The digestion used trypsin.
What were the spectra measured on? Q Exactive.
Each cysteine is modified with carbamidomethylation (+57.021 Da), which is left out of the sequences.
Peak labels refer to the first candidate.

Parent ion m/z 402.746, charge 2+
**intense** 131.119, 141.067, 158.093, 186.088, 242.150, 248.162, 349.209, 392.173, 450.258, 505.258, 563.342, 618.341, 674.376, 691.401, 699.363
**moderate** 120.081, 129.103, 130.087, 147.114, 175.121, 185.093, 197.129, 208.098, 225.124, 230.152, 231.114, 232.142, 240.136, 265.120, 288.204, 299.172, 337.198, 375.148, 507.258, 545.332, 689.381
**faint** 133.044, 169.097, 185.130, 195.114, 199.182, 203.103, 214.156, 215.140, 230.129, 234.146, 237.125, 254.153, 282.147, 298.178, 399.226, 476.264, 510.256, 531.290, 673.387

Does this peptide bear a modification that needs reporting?
No.

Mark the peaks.
y1 +K (147.114), y2 +T (248.162), y3 +T (349.209), y4 +T (450.258), y5 +L (563.342), y6 +Q (691.401), b2 +LQ (242.150), y1-H2O (129.103), y1-NH3 (130.087), y2-H2O (230.152), y5-H2O (545.332), y6-H2O (673.387), y6-NH3 (674.376), y6-H2O++ (337.198), b2-NH3 (225.124), a2 (214.156)

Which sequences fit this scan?
LQLTTTK
Assignment confidence: secure, 99%

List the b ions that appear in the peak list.
b2.